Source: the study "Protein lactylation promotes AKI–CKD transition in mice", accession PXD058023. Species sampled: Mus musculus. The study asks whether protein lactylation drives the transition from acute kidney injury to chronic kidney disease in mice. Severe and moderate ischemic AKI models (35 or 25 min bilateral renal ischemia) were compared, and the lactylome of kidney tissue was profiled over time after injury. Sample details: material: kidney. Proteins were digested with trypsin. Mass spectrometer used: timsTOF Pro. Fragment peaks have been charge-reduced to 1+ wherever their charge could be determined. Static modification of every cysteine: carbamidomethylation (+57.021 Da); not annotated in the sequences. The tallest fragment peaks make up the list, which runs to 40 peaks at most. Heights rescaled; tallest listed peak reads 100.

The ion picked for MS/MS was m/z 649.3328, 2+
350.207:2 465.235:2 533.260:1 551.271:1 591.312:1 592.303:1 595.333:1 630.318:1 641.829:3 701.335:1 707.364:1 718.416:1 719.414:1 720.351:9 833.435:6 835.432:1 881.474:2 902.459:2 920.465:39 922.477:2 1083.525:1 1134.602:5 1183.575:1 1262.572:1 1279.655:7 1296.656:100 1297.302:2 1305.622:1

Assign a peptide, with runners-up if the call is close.
YK[+86.0368]SIESETVR (prob. 90%)

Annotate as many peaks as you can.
{"591.312": "y5", "720.351": "y6", "833.435": "y7", "920.465": "y8", "1134.602": "y9", "465.235": "b3", "707.364": "b5", "902.459": "y8-H2O", "350.207": "a2"}

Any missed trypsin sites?
There are none.